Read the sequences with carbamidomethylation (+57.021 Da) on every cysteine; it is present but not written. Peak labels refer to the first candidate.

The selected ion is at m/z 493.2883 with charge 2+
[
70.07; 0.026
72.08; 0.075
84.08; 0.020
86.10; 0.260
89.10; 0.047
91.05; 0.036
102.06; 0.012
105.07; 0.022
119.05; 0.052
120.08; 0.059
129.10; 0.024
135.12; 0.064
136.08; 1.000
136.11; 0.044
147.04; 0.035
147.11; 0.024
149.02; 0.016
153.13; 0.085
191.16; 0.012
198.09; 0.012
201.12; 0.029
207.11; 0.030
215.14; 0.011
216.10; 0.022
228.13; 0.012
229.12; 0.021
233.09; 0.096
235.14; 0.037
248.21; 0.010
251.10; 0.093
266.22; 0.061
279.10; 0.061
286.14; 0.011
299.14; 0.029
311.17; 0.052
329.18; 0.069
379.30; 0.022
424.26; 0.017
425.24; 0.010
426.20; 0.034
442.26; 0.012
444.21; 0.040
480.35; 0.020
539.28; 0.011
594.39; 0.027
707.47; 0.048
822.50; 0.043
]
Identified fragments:
- y1, 153.13
- y2, 266.22
- y3, 379.30
- y4, 480.35
- y5, 594.39
- y6, 707.47
- y7, 822.50
- b2, 279.10
- y1-H2O, 135.12
- y1-NH3, 136.11
- y2-H2O, 248.21
- a2, 251.10
- int NT-H2O, 198.09
- int DL-CO, 201.12
- int TL, 215.14
- int NT, 216.10
- int LN, 228.13
- int DL, 229.12
- int LNT-H2O, 311.17
- int LNT, 329.18
- int LNTL, 442.26
- int DLNT, 444.21
- imm. L/I, 86.10
- imm. Y, 136.08
ID: YDLNTLLK[+6.0201]
Confidence: 99%
Modified residues: a heavy SILAC label on K8 | Calculated mass: 984.5587 Da | Explained intensity: 74% | Bonds covered: 7 of 7 | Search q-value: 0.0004 | Organism: Mus musculus | Measured neutral mass: 984.562 Da

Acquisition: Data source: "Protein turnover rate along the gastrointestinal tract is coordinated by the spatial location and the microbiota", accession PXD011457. Organism(s): Mus musculus. Protein digestion was performed with trypsin. Fragmentation = HCD.